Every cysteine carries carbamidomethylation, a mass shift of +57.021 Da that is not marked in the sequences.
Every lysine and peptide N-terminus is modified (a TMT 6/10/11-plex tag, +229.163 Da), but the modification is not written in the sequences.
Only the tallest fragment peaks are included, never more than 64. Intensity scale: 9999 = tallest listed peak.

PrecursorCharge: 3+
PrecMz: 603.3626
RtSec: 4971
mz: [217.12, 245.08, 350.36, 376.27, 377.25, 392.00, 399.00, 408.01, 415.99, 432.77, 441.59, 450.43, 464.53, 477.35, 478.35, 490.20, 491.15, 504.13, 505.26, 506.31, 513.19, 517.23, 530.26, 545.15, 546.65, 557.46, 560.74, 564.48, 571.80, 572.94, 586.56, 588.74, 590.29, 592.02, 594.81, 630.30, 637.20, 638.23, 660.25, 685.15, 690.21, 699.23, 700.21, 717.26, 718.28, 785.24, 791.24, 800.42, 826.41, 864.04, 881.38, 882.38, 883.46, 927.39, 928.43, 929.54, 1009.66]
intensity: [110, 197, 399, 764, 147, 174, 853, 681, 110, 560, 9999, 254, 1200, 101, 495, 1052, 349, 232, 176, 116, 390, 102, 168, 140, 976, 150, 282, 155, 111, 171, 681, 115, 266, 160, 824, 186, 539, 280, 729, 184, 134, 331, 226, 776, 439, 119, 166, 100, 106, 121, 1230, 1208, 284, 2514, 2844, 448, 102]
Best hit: SITVSPIPFFNK (confidence 0.99)
PTMs: only the fixed ones
Chemical formula: C81[13C]8H140N16[15N]2O21
Mass error: +0.6 ppm
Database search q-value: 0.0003
What each peak is: 376.27 -> y1, 377.25 -> y1 M+1, 399.00 -> b6-H2O++ or b6-NH3++, 441.59 -> y5++, 464.53 -> b7++, 490.20 -> y2, 491.15 -> y2 M+1, 546.65 -> y7++, 637.20 -> y3, 638.23 -> y3 M+1, 699.23 -> b5-H2O, 717.26 -> b5, 718.28 -> b5 M+1, 881.38 -> y5, 927.39 -> b7

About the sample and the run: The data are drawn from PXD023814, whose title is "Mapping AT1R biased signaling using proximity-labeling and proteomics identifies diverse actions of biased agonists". Taxonomy: Homo sapiens. Recorded for this sample: material: cells (streptavidin-enriched proximity-labeled proteins); genotype: doxycycline-inducible AT1R-APEX overexpression; extract: biotin-streptavidin enrichment; method: TMT multiplexed labeling, Orbitrap. The proteins had been digested by trypsin. Precursors were fragmented using CID. Fragment m/z values are accurate only to about 0.5.